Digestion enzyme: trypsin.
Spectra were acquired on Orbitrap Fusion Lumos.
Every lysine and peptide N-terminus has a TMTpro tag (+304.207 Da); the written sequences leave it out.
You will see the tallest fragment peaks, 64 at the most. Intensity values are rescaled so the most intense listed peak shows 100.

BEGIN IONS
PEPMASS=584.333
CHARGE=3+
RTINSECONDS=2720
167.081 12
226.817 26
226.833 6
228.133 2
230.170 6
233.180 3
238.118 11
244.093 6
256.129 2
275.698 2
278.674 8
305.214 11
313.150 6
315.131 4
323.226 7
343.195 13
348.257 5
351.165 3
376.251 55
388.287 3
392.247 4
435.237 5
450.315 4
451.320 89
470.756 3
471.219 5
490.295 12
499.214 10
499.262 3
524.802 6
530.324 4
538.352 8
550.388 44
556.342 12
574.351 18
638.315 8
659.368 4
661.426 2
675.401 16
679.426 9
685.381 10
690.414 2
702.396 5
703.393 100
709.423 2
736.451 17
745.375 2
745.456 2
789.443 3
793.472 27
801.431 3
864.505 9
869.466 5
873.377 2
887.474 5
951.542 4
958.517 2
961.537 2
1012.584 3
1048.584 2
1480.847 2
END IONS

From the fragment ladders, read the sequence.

Taking the precursor at m/z 584.333 with its charge of 3+, we get a neutral mass of 1749.977 Da.

The y series is read from the C-terminus and starts from water plus a proton (19.018):
y1 451.320: +432.302 = K(+304.21)
y2 550.388: +99.068 = V
y3 679.426: +129.038 = E
y4 736.451: +57.025 = G
y5 793.472: +57.021 = G
y6 864.505: +71.033 = A
y7 951.542: +87.037 = S
Whole peptide (MH+) minus the last y ion: 799.44 = a gap (residues unknown)

b ions in order from the N-terminus, measured from a proton (1.007):
b1 376.251: +375.244 = A with the terminal +304.21
b3 574.351: +198.100 = maybe P + T; order not shown
b4 703.393: +129.042 = E
b6 887.474: +184.081 = maybe P + S; order not shown
b7 958.517: +71.043 = A

The complement of y 951.542 lies 97.06 from b 703.393: P

Together the steps give A[198.100 Da]EPSAGGEVK, with each open stretch written as its mass.

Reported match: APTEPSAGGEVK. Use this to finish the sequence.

PT accounts for the 198.100 gap (calc. 198.100).
Whole peptide: calculated 1749.976 Da, measured 1749.977.

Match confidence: high, 99%
Peak labels: 703.393 b4 | 451.320 y1 | 376.251 b1 | 550.388 y2 | 793.472 y5 | 574.351 b3 | 736.451 y4 | 675.401 a4 | 556.342 b3-H2O | 305.214 tag ion | 238.118 int. PSA-H2O | 685.381 b4-H2O | 499.214 int. PSAGGE | 864.505 y6 | 679.426 y3 | 244.093 int. GGE | 313.150 int. PSAG | 524.802 y8^2 | 887.474 b6 | 348.257 a1 | 869.466 b6-H2O | 951.542 y7 | 315.131 int. AGGE | 256.129 int. PSA | 958.517 b7 | 275.698 y2^2